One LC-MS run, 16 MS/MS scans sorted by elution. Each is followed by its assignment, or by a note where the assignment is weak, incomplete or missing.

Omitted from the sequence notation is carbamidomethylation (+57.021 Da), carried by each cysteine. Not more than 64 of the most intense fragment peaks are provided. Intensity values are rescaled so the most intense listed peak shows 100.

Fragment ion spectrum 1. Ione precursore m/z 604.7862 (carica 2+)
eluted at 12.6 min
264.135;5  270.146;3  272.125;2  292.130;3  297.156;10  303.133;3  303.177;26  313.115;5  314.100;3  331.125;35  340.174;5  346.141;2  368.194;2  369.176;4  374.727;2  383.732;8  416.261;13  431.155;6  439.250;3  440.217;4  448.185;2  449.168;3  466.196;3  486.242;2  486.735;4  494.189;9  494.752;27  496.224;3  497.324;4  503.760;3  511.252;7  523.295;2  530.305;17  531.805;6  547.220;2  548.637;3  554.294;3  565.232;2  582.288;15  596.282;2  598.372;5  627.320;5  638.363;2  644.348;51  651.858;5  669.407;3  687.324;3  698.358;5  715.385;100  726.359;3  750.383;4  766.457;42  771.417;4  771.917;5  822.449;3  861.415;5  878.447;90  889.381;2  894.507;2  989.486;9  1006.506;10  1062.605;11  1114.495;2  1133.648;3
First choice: no peptide assigned

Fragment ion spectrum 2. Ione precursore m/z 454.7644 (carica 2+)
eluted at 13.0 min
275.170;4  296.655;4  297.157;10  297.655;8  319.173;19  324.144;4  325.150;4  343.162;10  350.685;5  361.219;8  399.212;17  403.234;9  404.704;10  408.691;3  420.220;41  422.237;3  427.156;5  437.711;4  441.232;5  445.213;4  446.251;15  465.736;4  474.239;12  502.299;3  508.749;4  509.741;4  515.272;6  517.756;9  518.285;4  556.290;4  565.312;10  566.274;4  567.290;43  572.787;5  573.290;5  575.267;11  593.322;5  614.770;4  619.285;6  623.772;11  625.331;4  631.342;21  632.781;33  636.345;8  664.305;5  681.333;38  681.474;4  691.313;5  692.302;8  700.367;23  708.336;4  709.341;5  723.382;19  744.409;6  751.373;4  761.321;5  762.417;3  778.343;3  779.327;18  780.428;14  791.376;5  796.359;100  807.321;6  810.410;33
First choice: KGTSLFAGK [50%]
Fragment assignments: y3 +AGK at 275.17, y4 +F at 422.24, y8 at 780.43, b8 at 762.42, b8-H2O at 744.41, p-NH3 2+ at 446.25
Likely also present: VDDSHSSAGFSVR [z=3] - y3 at 361.22, y5 at 565.31, y6 at 636.35, y7 at 723.38, y8 at 810.41

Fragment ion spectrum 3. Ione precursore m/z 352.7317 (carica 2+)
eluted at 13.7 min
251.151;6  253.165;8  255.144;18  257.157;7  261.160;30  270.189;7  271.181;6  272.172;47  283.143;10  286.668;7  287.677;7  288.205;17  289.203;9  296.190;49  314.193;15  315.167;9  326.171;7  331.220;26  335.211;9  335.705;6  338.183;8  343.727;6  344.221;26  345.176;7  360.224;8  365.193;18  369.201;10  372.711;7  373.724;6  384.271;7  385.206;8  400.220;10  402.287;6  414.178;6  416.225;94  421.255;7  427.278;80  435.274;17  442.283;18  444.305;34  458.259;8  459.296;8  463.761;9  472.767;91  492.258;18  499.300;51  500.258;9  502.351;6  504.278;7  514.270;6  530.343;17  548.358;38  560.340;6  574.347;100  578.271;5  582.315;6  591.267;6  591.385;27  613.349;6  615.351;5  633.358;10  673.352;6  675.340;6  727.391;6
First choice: no peptide assigned

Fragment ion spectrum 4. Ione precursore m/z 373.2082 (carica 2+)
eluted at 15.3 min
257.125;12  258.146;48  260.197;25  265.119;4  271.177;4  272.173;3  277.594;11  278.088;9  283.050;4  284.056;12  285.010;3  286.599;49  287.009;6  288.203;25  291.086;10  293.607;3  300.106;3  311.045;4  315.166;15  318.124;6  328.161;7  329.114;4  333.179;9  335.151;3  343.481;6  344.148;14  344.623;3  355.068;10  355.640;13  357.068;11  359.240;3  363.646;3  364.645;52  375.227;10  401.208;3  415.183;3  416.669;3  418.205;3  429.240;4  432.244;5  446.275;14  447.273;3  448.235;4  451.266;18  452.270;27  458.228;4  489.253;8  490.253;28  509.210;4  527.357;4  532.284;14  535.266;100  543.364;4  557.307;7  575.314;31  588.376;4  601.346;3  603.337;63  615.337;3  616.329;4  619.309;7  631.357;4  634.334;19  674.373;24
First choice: AALDDLK [80%]
Fragment assignments: y2 +LK at 260.20, y3 +D at 375.23, y4 +D at 490.25, y5 +L at 603.34, y6 +A at 674.37

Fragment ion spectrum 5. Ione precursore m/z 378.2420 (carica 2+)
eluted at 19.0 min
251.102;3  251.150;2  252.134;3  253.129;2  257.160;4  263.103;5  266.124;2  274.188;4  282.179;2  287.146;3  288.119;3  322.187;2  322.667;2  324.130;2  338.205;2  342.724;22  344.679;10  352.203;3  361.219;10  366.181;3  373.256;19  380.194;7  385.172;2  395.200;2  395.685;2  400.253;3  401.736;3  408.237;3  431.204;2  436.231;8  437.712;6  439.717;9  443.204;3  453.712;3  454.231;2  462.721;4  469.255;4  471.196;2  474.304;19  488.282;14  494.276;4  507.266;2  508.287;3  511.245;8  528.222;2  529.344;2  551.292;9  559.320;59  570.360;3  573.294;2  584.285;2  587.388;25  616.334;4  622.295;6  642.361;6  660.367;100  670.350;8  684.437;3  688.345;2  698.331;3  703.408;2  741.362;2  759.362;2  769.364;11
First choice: APLISVR [85%]
Fragment assignments: y2 +VR at 274.19, y3 +S at 361.22, y4 +I at 474.30, y5 +L at 587.39, y6 +P at 684.44, y6 2+ at 342.72, b3 +APL at 282.18, y2-NH3 at 257.16, y5-NH3 at 570.36

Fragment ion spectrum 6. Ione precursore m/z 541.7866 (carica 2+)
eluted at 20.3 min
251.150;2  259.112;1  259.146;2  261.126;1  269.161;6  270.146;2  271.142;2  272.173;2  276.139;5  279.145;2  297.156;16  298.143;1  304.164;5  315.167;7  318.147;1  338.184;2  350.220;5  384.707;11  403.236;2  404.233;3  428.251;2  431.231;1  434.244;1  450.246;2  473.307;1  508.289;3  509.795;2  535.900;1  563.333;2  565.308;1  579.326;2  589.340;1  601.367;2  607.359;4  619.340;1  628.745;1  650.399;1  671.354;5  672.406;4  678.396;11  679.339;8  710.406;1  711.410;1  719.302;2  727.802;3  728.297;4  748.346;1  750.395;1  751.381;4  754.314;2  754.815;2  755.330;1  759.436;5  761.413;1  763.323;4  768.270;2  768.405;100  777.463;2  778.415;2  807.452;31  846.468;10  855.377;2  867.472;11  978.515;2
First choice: NTVPYGLYR [85%]
Fragment assignments: y2 +YR at 338.18, y4 +GL at 508.29, y5 +Y at 671.35, y6 +P at 768.41, y6 2+ at 384.71, y7 +V at 867.47, y7 2+ at 434.24, b3 +NTV at 315.17, y6-NH3 at 751.38, b3-H2O at 297.16, b3-NH3 at 298.14, internal PY at 261.13, internal PYG at 318.15, internal PYGL at 431.23
Likely also present: VHIVTGAVSSAQNIVK [z=3] - b3 at 350.22, y4 at 473.31, y5 at 601.37, b6 at 607.36, y6 at 672.41, b7 at 678.40, y7 at 759.44, b8 at 777.46, y8 at 846.47

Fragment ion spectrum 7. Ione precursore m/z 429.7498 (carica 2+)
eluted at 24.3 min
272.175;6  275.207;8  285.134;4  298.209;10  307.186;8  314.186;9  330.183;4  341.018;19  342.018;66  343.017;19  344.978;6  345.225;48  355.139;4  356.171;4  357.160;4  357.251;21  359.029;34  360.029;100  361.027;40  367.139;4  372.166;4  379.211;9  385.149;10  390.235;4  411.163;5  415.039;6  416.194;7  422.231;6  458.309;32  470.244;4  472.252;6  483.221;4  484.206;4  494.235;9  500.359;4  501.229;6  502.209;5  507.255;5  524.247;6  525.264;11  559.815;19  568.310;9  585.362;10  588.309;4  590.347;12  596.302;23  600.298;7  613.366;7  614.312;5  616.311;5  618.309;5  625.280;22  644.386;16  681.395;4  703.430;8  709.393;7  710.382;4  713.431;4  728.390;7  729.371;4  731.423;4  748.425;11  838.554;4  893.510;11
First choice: unassigned

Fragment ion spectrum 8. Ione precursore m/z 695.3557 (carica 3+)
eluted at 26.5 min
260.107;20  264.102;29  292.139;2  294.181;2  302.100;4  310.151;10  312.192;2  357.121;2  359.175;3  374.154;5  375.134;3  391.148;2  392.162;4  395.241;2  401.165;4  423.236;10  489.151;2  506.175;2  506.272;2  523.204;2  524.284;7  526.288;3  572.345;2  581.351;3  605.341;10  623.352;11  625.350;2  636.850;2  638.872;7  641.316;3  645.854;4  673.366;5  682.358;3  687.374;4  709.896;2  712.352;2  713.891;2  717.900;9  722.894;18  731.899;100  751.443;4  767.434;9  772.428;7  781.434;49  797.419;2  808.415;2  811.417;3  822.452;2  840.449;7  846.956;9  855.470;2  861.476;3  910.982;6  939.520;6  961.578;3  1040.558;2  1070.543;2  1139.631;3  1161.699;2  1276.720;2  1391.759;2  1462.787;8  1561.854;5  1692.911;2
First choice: no reliable match

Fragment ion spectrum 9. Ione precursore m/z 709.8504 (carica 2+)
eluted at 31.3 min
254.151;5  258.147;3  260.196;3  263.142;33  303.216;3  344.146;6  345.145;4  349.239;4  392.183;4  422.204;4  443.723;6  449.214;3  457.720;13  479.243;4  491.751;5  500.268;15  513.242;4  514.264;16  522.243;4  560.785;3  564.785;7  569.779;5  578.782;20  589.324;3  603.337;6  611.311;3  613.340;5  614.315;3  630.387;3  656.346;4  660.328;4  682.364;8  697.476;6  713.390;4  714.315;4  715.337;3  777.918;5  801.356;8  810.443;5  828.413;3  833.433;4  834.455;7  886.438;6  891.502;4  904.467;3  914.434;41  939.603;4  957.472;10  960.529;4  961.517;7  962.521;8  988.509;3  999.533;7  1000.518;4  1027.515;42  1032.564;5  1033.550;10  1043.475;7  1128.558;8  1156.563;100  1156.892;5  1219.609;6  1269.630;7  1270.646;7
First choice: unidentified

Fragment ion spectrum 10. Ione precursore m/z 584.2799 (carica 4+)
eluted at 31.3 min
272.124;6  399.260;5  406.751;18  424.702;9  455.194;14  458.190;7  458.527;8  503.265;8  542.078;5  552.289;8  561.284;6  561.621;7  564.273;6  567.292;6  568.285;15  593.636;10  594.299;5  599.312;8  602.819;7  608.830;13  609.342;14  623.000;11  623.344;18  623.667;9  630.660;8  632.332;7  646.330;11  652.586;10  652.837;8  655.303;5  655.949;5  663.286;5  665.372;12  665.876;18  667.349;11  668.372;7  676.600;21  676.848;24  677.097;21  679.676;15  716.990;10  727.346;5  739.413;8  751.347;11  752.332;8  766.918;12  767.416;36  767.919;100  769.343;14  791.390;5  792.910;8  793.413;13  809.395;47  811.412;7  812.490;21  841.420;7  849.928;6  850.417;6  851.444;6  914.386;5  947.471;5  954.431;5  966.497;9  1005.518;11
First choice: unassigned

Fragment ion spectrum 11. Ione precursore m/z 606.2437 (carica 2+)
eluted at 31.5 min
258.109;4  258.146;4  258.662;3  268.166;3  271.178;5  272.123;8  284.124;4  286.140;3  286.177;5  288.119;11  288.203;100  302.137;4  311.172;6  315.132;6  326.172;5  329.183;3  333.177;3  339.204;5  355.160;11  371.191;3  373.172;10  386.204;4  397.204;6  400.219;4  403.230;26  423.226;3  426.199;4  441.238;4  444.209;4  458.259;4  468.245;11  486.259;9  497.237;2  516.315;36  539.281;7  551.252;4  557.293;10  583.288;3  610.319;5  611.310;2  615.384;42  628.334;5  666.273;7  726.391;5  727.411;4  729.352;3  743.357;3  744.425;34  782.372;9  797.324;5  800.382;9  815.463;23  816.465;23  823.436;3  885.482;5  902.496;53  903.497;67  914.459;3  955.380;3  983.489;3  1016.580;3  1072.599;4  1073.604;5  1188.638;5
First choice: unknown
Seems to contain ions of: AAETLAADGISAEVIDLR [z=3] - b3 at 272.12, y2 at 288.20, b4 at 373.17, y3 at 403.23, b5 at 486.26, y4 at 516.32, b6 at 557.29, y5 at 615.38, b7 at 628.33, b8 at 743.36, y6 at 744.43, b9 at 800.38, y7 at 815.46, y8 at 902.50, y10 at 1072.60

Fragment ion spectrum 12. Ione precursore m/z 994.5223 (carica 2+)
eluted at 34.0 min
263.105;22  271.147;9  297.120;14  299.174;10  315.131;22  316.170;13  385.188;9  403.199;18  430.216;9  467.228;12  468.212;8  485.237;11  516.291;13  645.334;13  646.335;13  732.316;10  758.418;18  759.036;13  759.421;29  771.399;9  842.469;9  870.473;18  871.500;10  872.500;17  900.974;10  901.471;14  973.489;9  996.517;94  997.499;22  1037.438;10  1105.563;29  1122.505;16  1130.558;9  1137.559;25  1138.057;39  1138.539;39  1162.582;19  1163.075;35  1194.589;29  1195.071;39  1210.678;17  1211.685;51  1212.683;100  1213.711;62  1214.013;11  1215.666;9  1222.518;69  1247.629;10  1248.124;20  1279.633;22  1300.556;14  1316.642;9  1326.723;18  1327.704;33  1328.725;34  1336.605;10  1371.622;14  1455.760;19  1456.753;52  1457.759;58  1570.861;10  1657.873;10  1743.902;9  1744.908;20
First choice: none found

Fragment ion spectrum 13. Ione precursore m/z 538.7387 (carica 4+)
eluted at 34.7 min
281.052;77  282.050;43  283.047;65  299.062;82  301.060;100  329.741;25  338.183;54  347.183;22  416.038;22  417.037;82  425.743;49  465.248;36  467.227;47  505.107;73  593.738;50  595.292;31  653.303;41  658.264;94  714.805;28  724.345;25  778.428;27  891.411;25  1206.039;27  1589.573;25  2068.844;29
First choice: unknown

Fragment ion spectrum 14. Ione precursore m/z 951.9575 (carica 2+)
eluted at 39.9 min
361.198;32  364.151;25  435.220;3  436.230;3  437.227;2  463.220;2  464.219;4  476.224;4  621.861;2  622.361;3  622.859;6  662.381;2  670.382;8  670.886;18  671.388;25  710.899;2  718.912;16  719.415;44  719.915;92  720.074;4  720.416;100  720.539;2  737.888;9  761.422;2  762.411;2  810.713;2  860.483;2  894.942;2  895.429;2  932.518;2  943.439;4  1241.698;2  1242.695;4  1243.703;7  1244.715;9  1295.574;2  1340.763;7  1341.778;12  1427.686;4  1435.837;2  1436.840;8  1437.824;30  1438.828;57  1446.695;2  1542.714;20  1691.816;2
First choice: no reliable match

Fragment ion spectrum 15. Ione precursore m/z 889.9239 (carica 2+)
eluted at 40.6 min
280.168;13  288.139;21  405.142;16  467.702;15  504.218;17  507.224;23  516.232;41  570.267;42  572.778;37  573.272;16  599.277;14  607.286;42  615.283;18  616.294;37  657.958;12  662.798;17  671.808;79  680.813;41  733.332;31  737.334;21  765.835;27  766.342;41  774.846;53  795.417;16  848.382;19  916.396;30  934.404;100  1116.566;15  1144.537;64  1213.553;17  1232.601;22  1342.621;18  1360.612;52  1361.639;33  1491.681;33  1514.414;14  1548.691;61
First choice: no peptide assigned

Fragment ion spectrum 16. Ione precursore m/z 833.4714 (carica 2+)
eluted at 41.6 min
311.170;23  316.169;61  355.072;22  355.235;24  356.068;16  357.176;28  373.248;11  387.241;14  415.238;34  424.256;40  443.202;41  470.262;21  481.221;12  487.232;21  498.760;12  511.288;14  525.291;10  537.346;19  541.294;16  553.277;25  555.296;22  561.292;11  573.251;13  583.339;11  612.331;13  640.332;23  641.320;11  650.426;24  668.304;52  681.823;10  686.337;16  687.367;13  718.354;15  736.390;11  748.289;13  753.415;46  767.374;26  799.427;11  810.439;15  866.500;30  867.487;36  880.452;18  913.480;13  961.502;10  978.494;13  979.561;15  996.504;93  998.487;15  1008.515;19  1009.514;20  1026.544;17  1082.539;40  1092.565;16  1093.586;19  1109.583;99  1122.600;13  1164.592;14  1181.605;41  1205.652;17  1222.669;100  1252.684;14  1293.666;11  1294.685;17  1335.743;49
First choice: not identified

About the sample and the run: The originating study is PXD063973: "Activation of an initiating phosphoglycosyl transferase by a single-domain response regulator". organism=Myxococcus xanthus DK 1622. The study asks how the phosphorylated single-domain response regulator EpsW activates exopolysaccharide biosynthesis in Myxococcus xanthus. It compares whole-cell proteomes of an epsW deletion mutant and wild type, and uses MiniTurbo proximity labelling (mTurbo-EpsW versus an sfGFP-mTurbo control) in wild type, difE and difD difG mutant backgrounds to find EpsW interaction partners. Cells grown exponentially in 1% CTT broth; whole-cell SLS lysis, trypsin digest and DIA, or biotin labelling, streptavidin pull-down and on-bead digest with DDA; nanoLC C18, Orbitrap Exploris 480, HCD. Experimental condition: strain: DK1622 background; material: cells. For digestion, trypsin was used. Spectra were acquired by HCD fragmentation; the instrument was Orbitrap Exploris 480.